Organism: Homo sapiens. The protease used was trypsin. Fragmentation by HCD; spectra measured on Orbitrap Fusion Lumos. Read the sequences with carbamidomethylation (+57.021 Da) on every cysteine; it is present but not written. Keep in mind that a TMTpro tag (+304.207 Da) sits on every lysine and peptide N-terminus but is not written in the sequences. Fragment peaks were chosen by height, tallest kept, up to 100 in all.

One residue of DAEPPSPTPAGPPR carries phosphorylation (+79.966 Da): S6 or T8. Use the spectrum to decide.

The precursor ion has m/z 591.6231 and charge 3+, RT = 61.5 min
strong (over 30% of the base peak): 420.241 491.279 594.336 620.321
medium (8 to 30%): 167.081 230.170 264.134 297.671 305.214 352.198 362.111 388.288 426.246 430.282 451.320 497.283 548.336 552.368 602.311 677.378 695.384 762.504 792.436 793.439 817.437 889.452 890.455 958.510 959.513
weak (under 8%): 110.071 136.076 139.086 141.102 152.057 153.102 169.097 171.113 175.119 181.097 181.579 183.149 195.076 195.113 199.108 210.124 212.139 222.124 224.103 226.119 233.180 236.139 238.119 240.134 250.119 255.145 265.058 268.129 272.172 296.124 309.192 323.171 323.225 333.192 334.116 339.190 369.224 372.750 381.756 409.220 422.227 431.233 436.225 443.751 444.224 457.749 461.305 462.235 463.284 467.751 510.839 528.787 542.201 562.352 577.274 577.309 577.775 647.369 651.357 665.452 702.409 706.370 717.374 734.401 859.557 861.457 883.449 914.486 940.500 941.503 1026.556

The site is S6: DAEPPS(+79.97)PTPAGPPR. The ions y7 at 695.384 and y8 at 792.436 fit S6 and not T8.

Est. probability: 0.99
Fragment assignments: 141.102 internal-PA-CO, 169.097 internal-PA, 171.113 internal-PT-CO, 175.119 y1, 181.097 internal-PT-H2O, 195.113 internal-PP, 199.108 internal-PT, 226.119 internal-PAG, 255.145 y2-NH3, 265.058 internal-PS(+79.97), 272.172 y2, 297.671 y6++, 305.214 whole tag, 323.171 internal-PAGP, 339.190 y7-H2O++, 352.198 y3-NH3, 362.111 internal-PPS(+79.97), 369.224 y3, 409.220 y4-NH3, 420.241 b1, 426.246 y4, 431.233 y9-H3PO4++, 463.284 a2, 491.279 b2, 497.283 y5, 577.274 y11++, 577.309 y6-NH3, 577.775 y11++ isotope, 594.336 y6, 602.311 b3-H2O, 620.321 b3, 677.378 y7-H2O, 695.384 y7, 717.374 b4, 792.436 y8, 861.457 y9-H3PO4, 883.449 b6-H3PO4, 958.510 y10-H3PO4